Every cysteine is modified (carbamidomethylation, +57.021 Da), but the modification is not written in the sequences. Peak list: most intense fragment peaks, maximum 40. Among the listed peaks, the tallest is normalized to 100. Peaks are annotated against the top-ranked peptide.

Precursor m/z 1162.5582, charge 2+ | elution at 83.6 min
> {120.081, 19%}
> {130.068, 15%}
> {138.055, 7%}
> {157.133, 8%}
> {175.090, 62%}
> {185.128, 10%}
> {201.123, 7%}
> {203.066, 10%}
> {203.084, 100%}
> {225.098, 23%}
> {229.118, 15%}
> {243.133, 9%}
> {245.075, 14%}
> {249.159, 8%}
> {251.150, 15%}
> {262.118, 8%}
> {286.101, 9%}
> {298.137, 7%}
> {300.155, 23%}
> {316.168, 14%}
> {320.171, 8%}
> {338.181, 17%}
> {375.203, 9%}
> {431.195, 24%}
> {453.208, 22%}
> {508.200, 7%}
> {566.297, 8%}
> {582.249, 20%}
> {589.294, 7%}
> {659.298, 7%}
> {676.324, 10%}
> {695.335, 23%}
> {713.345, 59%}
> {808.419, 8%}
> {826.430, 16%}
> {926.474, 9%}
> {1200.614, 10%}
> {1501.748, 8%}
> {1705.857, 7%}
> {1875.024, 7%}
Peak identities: y6 = 713.345, y7 = 826.430, y10 = 1200.614, y13 = 1501.748, b2 = 203.084, b3 = 316.168, b4 = 431.195, y2-H2O = 243.133, y6-H2O = 695.335, y7-H2O = 808.419, a2 = 175.090, internal AL-CO = 157.133, internal AL = 185.128, internal SI = 201.123, internal DS = 203.066, internal HS = 225.098, internal LD = 229.118, internal DE = 245.075, internal IH = 251.150, internal FN = 262.118, internal ALD = 300.155, internal IHS-H2O = 320.171, internal IHS = 338.181, internal FNI = 375.203, internal HSID = 453.208, Imm-F = 120.081
Best candidate: MALDSTGFSDVFNIIHSIDEI (good)
Mods: none
Backbone bonds with an ion: 7 of 20
Protein: Anti-sigma factor antagonist (TDE_0632, Q73Q12)
Residues: 87-107
Taxon: Treponema denticola
Measured neutral mass: 2323.102 Da
Order not shown by the fragments: M1-A2, S5-F8, S9-V11, F12-I14, H16-I21

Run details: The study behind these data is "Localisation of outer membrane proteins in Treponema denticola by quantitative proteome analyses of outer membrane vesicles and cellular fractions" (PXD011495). Sampled organism(s): Treponema denticola ATCC 35405. Conditions of this sample: strain: ATCC 35405. Enzyme: trypsin. Source instrument: Q Exactive.